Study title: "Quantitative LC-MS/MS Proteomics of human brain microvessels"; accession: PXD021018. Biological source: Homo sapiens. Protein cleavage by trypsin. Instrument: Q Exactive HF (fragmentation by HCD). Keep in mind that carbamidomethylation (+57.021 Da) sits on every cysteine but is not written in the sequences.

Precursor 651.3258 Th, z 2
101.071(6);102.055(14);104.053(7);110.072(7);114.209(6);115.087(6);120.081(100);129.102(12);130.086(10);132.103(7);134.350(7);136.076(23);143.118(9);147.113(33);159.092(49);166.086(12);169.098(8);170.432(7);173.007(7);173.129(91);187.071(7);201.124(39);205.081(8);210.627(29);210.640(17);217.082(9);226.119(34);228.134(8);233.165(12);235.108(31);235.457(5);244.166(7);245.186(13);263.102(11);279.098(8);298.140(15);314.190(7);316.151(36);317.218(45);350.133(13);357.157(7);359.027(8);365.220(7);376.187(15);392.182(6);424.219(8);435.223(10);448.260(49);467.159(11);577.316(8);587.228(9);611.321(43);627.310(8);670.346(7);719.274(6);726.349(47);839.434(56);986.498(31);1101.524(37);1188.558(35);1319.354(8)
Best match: ISDFLDYMGIK
Confidence: 99%
Could also be: -
PTMs: none; Error: -0.2 ppm; Intensity explained: 67%; Bonds covered: 9 of 10; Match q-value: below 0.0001; Precursor neutral mass: 1300.637 Da
Ions assigned: [(104.053, "immonium M"), (120.081, "immonium F"), (129.102, "y1-H2O"), (130.086, "y1-NH3"), (136.076, "immonium Y"), (147.113, "y1"), (173.129, "a2"), (201.124, "b2"), (235.108, "DF-CO internal"), (263.102, "DF internal"), (279.098, "DY internal"), (298.140, "b3-H2O"), (316.151, "b3"), (317.218, "y3"), (350.133, "SDF internal"), (376.187, "DFL internal"), (392.182, "LDY internal"), (448.260, "y4"), (467.159, "DYMG internal"), (611.321, "y5"), (726.349, "y6"), (839.434, "y7"), (986.498, "y8"), (1101.524, "y9"), (1188.558, "y10")]